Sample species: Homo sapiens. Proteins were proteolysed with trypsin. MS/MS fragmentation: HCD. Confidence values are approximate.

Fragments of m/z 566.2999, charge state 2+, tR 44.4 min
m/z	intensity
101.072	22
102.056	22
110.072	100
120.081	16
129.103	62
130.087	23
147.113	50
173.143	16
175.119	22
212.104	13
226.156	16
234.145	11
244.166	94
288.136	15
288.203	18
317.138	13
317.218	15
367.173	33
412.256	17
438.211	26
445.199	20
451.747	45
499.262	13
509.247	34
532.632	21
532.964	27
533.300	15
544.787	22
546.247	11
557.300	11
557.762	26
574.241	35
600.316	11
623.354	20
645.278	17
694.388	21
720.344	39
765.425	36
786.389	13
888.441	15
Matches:
1. [Carbamyl]-SVHAAPNPAPK (prob. 99%)
Calculated monoisotopic mass: 1130.5833 Da
Error: +1.8 ppm
Intensity explained: 62%
Cleavages seen: 7 of 10
Source protein: Cordon-bleu protein-like 1 (COBLL1, Q53SF7)
Species: Homo sapiens
Precursor neutral mass: 1130.585 Da
Marked peaks: imm(H) (110.072); y1-18 (129.103); y1-17 (130.087); y1 (147.113); b2-18 (212.104); y2-18 (226.156); y2 (244.166); b3 (367.173); y4 (412.256); b4 (438.211); y9^2 (451.747); b5 (509.247); p-18^2 (557.300); y6 (623.354); y7 (694.388); b7 (720.344); y8 (765.425); b9 (888.441)